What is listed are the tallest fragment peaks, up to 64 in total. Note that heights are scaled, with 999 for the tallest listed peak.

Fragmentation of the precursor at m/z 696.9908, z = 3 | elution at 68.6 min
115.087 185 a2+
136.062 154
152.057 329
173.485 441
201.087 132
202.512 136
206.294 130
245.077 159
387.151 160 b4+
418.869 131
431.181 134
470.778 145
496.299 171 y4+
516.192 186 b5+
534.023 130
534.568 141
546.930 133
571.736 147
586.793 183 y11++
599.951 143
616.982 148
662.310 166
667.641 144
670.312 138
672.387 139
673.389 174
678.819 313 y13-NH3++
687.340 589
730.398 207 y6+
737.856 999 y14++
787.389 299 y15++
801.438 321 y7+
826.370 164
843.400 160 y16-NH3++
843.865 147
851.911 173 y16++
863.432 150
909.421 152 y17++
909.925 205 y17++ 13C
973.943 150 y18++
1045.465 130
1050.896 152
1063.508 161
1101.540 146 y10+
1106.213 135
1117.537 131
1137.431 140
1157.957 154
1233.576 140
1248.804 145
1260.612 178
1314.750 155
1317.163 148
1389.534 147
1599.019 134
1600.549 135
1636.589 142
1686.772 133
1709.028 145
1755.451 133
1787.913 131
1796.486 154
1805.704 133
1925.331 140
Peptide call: AAEDEVTNSADNAASFHLAR
Est. probability: 99%
Formula: C86H133N27O34; Share of listed intensity explained: 34%; Bond coverage: 10 of 19; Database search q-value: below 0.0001

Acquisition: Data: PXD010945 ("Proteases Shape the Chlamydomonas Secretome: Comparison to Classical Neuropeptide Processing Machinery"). The sample was obtained from Chlamydomonas reinhardtii. Sample conditions: material: soluble secretome of mating gametes; extract: SDS-PAGE gel slice, tryptic digest. The digesting enzyme was trypsin. Mass spectrometer: Orbitrap Fusion.